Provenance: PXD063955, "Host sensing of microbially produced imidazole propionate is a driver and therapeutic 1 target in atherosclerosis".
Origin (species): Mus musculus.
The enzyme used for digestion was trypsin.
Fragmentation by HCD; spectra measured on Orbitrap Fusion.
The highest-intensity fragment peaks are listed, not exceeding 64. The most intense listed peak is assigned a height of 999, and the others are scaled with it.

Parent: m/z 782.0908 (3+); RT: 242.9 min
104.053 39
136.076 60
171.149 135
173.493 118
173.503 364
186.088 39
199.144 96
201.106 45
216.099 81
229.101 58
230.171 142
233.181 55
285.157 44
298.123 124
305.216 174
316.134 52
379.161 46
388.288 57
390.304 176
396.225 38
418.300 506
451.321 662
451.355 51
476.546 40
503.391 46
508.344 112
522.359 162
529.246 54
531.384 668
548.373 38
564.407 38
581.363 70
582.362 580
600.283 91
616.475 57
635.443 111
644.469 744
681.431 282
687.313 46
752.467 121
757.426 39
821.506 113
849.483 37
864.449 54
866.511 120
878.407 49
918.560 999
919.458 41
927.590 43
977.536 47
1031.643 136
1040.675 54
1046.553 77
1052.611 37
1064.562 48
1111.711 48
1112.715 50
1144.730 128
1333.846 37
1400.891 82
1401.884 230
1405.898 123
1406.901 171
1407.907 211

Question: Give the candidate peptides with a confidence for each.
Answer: VVSQYSSLLSPMSVNAVMK[+304.2071] 99%

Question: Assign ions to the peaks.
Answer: [(451.321, "y1"), (582.362, "y2"), (681.431, "y3"), (752.467, "y4"), (866.511, "y5"), (1052.611, "y7"), (199.144, "b2"), (864.449, "b8"), (977.536, "b9"), (1064.562, "b10"), (849.483, "y5-NH3"), (396.225, "b4-H2O"), (1046.553, "b10-H2O"), (171.149, "a2"), (285.157, "int VNA"), (298.123, "int SPM-H2O"), (316.134, "int SPM"), (379.161, "int SQY"), (529.246, "int PMSVN"), (600.283, "int PMSVNA"), (104.053, "imm(M)"), (136.076, "imm(Y)"), (305.216, "intact tag")]

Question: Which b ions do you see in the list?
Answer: b2, b8, b9 and b10.

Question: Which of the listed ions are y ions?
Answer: y1, y2, y3, y4, y5 and y7.

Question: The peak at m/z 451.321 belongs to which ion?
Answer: At m/z 451.321: y1, corresponding to the last residue (K), charge 1+.

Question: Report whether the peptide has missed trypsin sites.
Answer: None.